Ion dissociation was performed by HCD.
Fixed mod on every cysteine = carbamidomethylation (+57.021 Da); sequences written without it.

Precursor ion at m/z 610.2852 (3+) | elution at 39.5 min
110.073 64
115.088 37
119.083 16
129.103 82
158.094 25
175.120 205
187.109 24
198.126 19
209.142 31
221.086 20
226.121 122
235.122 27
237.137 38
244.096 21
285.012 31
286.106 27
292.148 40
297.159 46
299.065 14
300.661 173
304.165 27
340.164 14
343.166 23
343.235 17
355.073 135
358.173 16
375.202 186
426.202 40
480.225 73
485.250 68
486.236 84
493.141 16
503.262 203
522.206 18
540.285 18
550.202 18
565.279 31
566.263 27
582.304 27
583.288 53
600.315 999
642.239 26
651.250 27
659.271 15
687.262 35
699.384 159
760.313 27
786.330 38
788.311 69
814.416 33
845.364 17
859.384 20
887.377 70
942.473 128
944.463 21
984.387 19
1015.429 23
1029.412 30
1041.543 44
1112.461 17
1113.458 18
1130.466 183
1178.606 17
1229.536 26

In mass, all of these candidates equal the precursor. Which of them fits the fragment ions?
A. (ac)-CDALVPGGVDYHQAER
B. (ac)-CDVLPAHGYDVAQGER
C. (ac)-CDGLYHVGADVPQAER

Select C ((ac)-CDGLYHVGADVPQAER). The number of matched b and y ions is 5 for A, 3 for B and 16 for C.

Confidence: confident
Peak identities: imm. H (110.073), y1-NH3 (158.094), y1 (175.120), internal PQ-CO (198.126), internal HV-CO (209.142), internal PQ (226.121), internal HV (237.137), internal GAD (244.096), y5-NH3 2+ (292.148), internal PQA (297.159), y5 2+ (300.661), y2 (304.165), internal VGAD (343.166), y3-NH3 (358.173), y3 (375.202), internal PQAE (426.202), y4-H2O (485.250), y4-NH3 (486.236), y4 (503.262), y5-H2O (582.304), y5-NH3 (583.288), y5 (600.315), b5 (651.250), y6 (699.384), a6 (760.313), b6 (788.311), y7 (814.416), a7 (859.384), b7 (887.377), y9 (942.473), y10 (1041.543), b10-H2O (1112.461), b10-H2O isotope (1113.458), b10 (1130.466), y11 (1178.606), b11 (1229.536)